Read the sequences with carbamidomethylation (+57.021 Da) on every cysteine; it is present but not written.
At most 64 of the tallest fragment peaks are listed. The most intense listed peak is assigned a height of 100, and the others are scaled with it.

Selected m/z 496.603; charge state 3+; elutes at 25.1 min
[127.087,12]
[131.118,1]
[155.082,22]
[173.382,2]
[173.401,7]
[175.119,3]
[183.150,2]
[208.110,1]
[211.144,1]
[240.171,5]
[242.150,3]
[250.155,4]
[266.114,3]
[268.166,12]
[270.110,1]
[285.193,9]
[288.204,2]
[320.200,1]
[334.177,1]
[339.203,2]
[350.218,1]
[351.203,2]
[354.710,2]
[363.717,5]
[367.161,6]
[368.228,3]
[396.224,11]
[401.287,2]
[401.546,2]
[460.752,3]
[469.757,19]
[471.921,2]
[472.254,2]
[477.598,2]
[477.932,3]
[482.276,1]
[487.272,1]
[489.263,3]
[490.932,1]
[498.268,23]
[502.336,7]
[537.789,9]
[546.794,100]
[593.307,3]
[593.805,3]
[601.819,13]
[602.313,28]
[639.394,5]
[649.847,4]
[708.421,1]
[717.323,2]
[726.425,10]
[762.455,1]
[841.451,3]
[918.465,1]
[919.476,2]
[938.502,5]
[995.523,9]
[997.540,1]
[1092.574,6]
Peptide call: GPLQPGPDSHTLIR, probability 99%
Monoisotopic mass: 1486.7892 Da
Matched intensity: 87%
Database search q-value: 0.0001
Protein: Alpha,alpha-trehalose-phosphate synthase [UDP-forming] (otsA, A0A0D8FXC2)
Ion assignments: y1 = 175.119, y2 = 288.204, y3 = 401.287, y4 = 502.336, y5 = 639.394, y5(2+) = 320.200, y6 = 726.425, y6(2+) = 363.717, y7 = 841.451, y8 = 938.502, y8(2+) = 469.757, y9 = 995.523, y9(2+) = 498.268, y10 = 1092.574, y10(2+) = 546.794, y13(3+) = 477.598, b2 = 155.082, b3 = 268.166, b4 = 396.224, y6-H2O = 708.421, y6-H2O(2+) = 354.710, y8-H2O(2+) = 460.752, y9-H2O(2+) = 489.263, y10-H2O(2+) = 537.789, y11-H2O(2+) = 601.819, y11-NH3(2+) = 602.313, b3-H2O = 250.155, a2 = 127.087, a3 = 240.171, a4 = 368.228, precursor-NH3(3+) = 490.932, int PL-CO = 183.150, int PL = 211.144, int LQ = 242.150, int GPD = 270.110, int PLQ = 339.203, int PGPD = 367.161, y13(3+)+i = 477.932

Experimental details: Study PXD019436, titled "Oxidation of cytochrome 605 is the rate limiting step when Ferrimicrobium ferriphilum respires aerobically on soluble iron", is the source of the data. Organism(s): Ferrimicrobium acidiphilum DSM 19497. Sample details: run type: fraction series; strain: DSM 19497; material: cells; fraction: basic reverse phase fraction 08. The protease here was trypsin. The instrument was Orbitrap Fusion, and the fragmentation method was HCD.